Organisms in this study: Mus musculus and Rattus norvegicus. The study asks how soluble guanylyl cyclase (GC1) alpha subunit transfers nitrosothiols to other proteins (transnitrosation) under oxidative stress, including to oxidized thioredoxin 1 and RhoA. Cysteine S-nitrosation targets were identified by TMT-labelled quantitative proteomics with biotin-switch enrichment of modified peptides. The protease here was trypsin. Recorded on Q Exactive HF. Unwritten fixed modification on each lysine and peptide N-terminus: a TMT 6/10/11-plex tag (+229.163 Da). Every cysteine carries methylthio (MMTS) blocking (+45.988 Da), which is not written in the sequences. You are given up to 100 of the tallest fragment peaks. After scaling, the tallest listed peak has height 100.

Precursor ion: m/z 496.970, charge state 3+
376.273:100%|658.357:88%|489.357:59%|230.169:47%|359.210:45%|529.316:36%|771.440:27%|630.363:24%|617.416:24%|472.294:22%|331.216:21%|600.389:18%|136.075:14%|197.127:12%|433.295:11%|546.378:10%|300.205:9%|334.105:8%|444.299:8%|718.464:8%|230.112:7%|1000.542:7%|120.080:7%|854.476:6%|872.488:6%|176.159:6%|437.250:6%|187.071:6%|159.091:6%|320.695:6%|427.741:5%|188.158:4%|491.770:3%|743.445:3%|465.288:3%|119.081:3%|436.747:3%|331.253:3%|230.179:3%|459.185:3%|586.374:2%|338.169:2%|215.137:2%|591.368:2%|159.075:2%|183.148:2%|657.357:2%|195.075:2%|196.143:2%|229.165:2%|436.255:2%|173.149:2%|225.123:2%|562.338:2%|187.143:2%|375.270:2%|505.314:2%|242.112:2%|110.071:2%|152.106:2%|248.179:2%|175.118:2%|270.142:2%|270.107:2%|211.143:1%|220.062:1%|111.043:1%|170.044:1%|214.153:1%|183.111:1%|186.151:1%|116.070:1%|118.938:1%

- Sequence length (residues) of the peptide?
  A total of 9 residues.

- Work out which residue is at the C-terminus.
  It is lysine (K).

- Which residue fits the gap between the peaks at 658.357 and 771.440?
  gap=113.083; residue=leucine or isoleucine (L/I); residue mass=113.084

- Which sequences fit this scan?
  #1 EIGELTQLK	99%

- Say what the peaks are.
  - 376.273: y1
- 489.357: y2
- 617.416: y3
- 718.464: y4
- 359.210: b1
- 472.294: b2
- 529.316: b3
- 658.357: b4
- 771.440: b5
- 872.488: b6
- 1000.542: b7
- 600.389: y3-NH3
- 854.476: b6-H2O
- 331.216: a1
- 444.299: a2
- 630.363: a4
- 743.445: a5
- 159.075: int GE-CO
- 187.071: int GE
- 187.143: int LT-CO
- 197.127: int LT-H2O
- 215.137: int LT
- 230.112: int TQ
- 230.169: tag ion

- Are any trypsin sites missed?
  Missed sites: 0.